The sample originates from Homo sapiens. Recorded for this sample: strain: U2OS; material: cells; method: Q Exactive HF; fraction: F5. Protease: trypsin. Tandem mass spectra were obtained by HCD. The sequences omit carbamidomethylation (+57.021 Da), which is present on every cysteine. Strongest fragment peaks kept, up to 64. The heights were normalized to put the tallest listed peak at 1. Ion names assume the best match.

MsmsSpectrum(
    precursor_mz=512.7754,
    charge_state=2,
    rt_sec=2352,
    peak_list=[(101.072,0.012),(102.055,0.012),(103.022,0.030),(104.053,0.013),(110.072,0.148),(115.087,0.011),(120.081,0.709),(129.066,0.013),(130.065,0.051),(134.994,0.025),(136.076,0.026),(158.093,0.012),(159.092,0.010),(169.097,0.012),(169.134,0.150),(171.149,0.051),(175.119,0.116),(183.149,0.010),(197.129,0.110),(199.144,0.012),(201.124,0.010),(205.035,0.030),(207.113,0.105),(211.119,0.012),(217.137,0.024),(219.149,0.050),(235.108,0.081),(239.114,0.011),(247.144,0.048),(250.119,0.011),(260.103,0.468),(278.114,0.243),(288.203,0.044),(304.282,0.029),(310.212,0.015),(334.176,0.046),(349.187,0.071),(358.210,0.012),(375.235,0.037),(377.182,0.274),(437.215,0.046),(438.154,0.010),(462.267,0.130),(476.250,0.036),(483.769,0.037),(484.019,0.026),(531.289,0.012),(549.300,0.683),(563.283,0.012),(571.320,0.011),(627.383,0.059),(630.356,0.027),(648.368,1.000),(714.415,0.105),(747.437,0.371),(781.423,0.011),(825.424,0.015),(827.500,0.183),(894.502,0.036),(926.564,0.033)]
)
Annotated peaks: 175.119 [y1], 288.203 [y2], 375.235 [y3], 462.267 [y4], 549.300 [y5], 648.368 [y6], 747.437 [y7], 894.502 [y8], 278.114 [b2], 377.182 [b3], 476.250 [b4], 563.283 [b5], 158.093 [y1-NH3], 358.210 [y3-NH3], 531.289 [y5-H2O], 630.356 [y6-H2O], 260.103 [b2-H2O], 250.119 [a2], 349.187 [a3], 171.149 [VV-CO internal], 199.144 [VV internal], 201.124 [SL internal], 219.149 [FV-CO internal], 247.144 [FV internal], 120.081 [immonium F]
Best match: [Carbamyl]-SFVVSSSLR
Probability: 0.99
Chemical formula: C44H73N13O15
Precursor mass error: +1.3 ppm
Protein's organism: Homo sapiens
Observed mass: 1023.536 Da
Stretches of unproven order: none